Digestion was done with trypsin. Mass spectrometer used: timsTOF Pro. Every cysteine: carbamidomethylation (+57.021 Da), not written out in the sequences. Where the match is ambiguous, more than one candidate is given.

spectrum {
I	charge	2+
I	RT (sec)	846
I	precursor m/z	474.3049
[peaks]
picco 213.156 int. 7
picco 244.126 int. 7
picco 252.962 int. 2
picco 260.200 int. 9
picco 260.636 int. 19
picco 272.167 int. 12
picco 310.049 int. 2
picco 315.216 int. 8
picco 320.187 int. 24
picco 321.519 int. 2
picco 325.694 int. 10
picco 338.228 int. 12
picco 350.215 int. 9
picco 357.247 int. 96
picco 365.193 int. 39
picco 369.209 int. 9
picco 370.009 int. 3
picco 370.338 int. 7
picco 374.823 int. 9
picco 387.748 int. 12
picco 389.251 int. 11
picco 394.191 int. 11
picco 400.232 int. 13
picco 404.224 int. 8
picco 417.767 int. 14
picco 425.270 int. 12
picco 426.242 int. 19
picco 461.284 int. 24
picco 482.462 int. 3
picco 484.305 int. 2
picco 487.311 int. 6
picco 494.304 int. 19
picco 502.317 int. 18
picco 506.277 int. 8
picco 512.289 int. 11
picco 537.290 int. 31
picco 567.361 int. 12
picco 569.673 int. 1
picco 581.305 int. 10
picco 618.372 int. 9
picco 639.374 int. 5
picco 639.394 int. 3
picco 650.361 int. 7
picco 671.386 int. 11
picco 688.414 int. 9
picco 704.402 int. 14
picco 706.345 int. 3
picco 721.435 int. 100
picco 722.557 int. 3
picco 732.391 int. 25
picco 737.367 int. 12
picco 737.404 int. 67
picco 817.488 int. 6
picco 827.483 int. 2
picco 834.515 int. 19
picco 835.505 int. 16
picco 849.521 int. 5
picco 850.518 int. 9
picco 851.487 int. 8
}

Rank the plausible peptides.
LINLHPLK
Est. probability: 0.95
Other possibilities: none close

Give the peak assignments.
260.200 -> y2+, 357.247 -> y3+, 365.193 -> internal NLH, 417.767 -> y7++, 461.284 -> internal LHPL, 494.304 -> y4+, 671.386 -> b6-NH3+, 688.414 -> b6+, 704.402 -> y6-NH3+, 721.435 -> y6+, 817.488 -> y7-NH3+, 834.515 -> y7+